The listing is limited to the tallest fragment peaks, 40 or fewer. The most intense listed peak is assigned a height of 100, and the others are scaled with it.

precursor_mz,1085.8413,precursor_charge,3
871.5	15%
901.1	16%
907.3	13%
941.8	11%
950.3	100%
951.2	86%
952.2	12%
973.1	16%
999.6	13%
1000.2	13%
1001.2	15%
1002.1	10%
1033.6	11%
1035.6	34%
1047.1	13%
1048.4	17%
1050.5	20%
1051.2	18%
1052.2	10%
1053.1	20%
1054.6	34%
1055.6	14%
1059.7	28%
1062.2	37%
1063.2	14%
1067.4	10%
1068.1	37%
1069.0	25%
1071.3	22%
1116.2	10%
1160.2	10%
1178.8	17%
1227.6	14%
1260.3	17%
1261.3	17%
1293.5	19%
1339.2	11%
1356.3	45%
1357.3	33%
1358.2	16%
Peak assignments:
1051.2 → y10
1293.5 → y12
871.5 → y16²⁺
950.3 → y18²⁺
1035.6 → y20²⁺
1227.6 → y24²⁺
901.1 → b8
1356.3 → b13
1052.2 → y10 isotope
1357.3 → b13 isotope
Putative peptide: EVEDSELVDVAAVSAGNNYEIGNMIAEAMSK - fairly confident
Mass error: +1.9 ppm
Share of listed intensity explained: 34%
Bonds covered: 7 of 30
Neutral mass: 3254.502 Da

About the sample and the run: The digestion used trypsin. Tandem mass spectra were obtained by CID. The fragment scans are low resolution (about ±0.5 m/z).